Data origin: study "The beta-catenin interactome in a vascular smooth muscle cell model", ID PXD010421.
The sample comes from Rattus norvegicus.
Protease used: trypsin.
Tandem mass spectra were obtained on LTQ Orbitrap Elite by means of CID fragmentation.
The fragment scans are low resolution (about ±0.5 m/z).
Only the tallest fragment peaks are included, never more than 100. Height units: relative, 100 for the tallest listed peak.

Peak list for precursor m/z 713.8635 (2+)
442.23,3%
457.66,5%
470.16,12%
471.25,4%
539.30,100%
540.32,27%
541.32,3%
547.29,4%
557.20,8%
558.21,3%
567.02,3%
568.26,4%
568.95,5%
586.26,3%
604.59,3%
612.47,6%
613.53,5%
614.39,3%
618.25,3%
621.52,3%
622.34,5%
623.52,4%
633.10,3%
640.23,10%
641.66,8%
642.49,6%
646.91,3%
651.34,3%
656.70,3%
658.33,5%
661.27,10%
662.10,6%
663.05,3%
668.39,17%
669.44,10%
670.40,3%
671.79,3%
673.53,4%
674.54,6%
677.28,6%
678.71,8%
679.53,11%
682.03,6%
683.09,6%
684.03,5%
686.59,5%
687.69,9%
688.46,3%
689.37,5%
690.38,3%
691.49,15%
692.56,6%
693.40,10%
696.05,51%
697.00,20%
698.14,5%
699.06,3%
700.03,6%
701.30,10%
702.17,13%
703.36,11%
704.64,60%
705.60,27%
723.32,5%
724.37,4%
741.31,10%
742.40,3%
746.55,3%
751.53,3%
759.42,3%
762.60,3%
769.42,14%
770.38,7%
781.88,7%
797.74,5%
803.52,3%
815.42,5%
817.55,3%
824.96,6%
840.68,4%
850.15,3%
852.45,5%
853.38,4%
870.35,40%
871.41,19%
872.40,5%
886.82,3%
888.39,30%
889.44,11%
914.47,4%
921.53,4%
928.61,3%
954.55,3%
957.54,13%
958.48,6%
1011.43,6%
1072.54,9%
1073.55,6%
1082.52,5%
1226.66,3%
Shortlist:
  (cam)-SPLDSTTEPPAVR, probability 70%
Precursor neutral mass: 1425.712 Da
Peak identities: 470.16 -> b4, 471.25 -> b4 iso1, 539.30 -> y5, 540.32 -> y5 iso1, 557.20 -> b5, 558.21 -> b5 iso1, 640.23 -> b6-H2O, 651.34 -> y6-NH3, 658.33 -> b6, 668.39 -> y6, 669.44 -> y6 iso1, 704.64 -> prec-H2O^2+, 741.31 -> b7-H2O, 742.40 -> b7-H2O iso1, 759.42 -> b7, 769.42 -> y7, 770.38 -> y7 iso1, 852.45 -> y8-H2O, 870.35 -> y8 or b8-H2O, 888.39 -> b8, 889.44 -> b8 iso1, 957.54 -> y9, 958.48 -> y9 iso1, 1072.54 -> y10, 1073.55 -> y10 iso1, 1082.52 -> b10